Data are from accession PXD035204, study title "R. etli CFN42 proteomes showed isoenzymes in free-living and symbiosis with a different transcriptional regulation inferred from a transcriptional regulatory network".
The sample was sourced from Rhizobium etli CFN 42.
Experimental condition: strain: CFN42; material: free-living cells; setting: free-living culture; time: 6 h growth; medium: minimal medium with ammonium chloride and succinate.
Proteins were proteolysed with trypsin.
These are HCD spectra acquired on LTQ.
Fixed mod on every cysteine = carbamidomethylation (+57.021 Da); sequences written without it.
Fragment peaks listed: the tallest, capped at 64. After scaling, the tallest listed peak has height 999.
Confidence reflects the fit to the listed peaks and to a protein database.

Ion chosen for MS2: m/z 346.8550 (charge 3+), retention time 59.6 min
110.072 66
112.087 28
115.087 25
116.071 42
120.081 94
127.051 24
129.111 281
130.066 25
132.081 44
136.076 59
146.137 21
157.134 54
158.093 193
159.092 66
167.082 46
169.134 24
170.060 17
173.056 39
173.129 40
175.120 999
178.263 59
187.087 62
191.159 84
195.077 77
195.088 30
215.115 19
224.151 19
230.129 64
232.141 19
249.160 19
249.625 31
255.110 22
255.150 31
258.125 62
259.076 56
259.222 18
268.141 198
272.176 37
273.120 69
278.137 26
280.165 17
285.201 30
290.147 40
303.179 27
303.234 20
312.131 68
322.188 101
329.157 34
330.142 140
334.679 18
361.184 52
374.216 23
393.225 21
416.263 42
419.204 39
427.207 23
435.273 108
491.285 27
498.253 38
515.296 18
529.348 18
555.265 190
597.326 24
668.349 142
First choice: IAWLGHGER (strong)
Chemical formula: C47H71N15O12; Precursor error: +2.4 ppm; Cleavages seen: 5 of 8; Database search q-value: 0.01; Source protein: Urocanate hydratase (hutUch, Q2KDB7); Residues: 407-415; Precursor neutral mass: 1037.543 Da; Order not shown by the fragments: I1-W3, G7-E8
Peak annotations:
y1 175.120
y1-NH3 158.093
y5 555.265
y6 668.349
immonium H 110.072
immonium W 159.092
internal AW-CO 230.129
internal AW 258.125
a2 157.134
y3 361.184
y7-NH3++ 419.204
y4++ 249.625
internal GH 195.088
immonium R-NH3 112.087
y5++ 278.137
y6++ 334.679